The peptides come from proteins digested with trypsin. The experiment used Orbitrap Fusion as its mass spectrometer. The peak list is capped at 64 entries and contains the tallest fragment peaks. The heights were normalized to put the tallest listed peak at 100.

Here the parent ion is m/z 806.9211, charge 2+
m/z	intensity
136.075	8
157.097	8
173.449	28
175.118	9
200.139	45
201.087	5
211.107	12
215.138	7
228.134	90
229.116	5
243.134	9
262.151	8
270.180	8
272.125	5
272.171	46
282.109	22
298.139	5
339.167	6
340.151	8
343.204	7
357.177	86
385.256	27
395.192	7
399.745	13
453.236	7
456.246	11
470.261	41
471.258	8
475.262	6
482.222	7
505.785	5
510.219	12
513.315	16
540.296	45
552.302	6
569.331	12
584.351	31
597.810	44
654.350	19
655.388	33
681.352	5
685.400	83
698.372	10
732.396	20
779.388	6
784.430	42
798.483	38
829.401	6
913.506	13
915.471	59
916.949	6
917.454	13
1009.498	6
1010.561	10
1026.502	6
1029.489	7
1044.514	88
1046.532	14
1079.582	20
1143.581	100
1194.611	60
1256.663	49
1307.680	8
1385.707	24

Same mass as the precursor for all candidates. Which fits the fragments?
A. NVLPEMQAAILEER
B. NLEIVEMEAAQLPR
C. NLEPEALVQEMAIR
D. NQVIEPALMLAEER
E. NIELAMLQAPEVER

Choice B, NLEIVEMEAAQLPR. The counts of b and y ions that match are 1 for A, 18 for B, 5 for C, 2 for D and 8 for E.

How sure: 99%
Peaks accounted for:
y1: 175.12
y2: 272.17
y3: 385.26
y4: 513.32
y5: 584.35
y6: 655.39
y7: 784.43
y8: 915.47
y9: 1044.51
y10: 1143.58
y11: 1256.66
y12: 1385.71
b2: 228.13
b3: 357.18
b4: 470.26
b5: 569.33
b6: 698.37
b9: 1029.49
y9-H2O: 1026.50
b2-NH3: 211.11
b3-H2O: 339.17
b3-NH3: 340.15
b4-NH3: 453.24
b5-NH3: 552.30
a2: 200.14
EA internal: 201.09
LE-CO internal: 215.14
VE internal: 229.12
LE internal: 243.13
EAA internal: 272.13